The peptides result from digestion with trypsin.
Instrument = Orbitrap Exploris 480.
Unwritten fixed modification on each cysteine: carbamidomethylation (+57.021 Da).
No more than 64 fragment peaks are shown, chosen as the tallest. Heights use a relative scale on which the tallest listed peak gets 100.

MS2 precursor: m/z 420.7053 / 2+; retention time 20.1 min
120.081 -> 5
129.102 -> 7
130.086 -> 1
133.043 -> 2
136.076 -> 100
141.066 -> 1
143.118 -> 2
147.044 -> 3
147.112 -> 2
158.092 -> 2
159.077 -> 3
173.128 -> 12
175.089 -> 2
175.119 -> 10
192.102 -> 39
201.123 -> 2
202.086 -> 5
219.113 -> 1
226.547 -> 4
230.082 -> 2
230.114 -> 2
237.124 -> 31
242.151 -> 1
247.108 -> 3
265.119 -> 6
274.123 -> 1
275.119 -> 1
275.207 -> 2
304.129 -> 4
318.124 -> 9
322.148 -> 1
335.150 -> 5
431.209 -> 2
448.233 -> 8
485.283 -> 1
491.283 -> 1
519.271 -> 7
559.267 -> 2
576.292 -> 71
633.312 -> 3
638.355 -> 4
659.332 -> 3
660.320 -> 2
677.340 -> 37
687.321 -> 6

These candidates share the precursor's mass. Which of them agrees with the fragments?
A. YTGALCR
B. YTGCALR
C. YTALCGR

Option: A; peptide: YTGALCR.

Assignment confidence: 0.99
What each peak is: {"133.043": "immonium C(cam)", "136.076": "immonium Y", "141.066": "internal TG-H2O", "158.092": "y1-NH3", "159.077": "internal TG", "175.119": "y1", "230.114": "internal TGA", "237.124": "a2", "242.151": "internal GAL", "247.108": "b2-H2O", "265.119": "b2", "274.123": "internal LC", "304.129": "b3-H2O", "318.124": "y2-NH3", "335.150": "y2", "431.209": "y3-NH3", "448.233": "y3", "519.271": "y4", "559.267": "y5-NH3", "576.292": "y5", "659.332": "y6-H2O", "660.320": "y6-NH3", "677.340": "y6"}